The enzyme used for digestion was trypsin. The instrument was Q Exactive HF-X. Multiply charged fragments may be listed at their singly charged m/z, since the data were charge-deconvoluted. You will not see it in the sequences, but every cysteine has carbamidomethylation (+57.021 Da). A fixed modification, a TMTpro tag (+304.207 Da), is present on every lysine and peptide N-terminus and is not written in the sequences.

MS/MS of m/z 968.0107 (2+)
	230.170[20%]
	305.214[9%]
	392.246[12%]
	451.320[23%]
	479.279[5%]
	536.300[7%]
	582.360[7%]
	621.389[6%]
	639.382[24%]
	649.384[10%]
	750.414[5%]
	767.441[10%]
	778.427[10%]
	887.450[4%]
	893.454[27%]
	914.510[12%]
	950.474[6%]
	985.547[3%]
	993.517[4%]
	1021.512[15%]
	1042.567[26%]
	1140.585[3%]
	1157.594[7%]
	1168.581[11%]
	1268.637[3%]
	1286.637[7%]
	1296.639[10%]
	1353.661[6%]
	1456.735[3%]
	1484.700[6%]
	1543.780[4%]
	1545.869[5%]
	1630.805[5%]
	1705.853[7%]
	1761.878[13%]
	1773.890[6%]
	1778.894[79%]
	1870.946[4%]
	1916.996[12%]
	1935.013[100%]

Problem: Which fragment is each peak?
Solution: precursor = 1935.01, b6 = 893.45, y7 = 1042.57, y3 = 639.38, y1 = 451.32, b8 = 1021.51, y5 = 914.51, b1 = 392.25, b9 = 1168.58, y4 = 767.44, b4 = 649.38, b5 = 778.43, b10 = 1296.64, cleaved tag = 305.21, y8 = 1157.59, b3 = 536.30, y9 = 1286.64, y2 = 582.36, b11 = 1353.66, b7 = 950.47, b12 = 1484.70, a4 = 621.39, b2 = 479.28, y4-17 = 750.41, a8 = 993.52, y12 = 1543.78, y6 = 985.55, y11 = 1456.74, a9 = 1140.59, y9-18 = 1268.64

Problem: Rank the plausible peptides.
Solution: {"SSGIEN(deam)GAFQGMK": "99%"}

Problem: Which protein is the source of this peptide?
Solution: Decorin (DCN, A0A9F2R0L6), residues 183 to 195.